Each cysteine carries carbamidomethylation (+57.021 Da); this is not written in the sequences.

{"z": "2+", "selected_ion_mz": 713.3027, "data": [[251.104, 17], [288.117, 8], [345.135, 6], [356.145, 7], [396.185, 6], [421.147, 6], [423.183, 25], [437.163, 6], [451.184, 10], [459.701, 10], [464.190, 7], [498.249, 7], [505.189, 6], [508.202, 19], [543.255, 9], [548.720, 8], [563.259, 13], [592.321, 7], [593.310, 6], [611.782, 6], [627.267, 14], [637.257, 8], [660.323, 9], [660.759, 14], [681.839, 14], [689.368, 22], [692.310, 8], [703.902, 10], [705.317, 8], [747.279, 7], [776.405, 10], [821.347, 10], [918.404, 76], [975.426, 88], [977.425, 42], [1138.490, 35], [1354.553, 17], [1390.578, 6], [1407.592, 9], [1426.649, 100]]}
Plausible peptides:
#1 ATDYGPEEVCER - 99%
Mods: only the fixed ones; Elemental formula: C58H88N16O24S; Theoretical neutral mass: 1424.5878 Da; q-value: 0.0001; From protein: TSC22 domain family protein 2 (TSC22D2, O75157); Observed mass: 1424.591 Da
Annotated peaks: 288.12: b_3; 356.15: PEE internal; 451.18: b_4; 459.70: y_7(2+); 464.19: y_3; 508.20: b_5; 563.26: y_4; 627.27: y_10(2+); 692.31: y_5; 821.35: y_6; 918.40: y_7; 975.43: y_8; 1138.49: y_9; 1354.55: y_11

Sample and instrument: Species sampled: Homo sapiens. Proteolytic enzyme: trypsin. The mass spectrometer used for acquisition was timsTOF Pro. The peak lists were processed by MaxQuant, which moves fragments of known charge to their 1+ m/z.